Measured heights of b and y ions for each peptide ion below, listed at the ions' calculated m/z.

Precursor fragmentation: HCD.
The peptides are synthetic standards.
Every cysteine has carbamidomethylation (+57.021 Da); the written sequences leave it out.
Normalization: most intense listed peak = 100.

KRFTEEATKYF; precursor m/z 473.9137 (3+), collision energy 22
166.0863 100 y1
329.1496 25 y2
396.2060 25 b6++
546.2958 50 b9++
558.2922 25 y4
627.8275 75 b10++
629.3293 50 y5

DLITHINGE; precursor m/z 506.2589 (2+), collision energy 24
148.0604 13 y1
205.0819 20 y2
229.1183 64 b2
342.2024 10 b3
392.2034 9 y7++
569.2678 5 y5
580.3090 7 b5
670.3155 47 y6
693.3930 13 b6
783.3995 100 y7
807.4359 22 b7
864.4574 8 b8

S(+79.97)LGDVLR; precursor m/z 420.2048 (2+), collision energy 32
175.1190 28 y1
281.0897 1 b2
288.2030 12 y2
387.2714 35 y3
502.2984 45 y4
559.3198 100 y5
672.4039 14 y6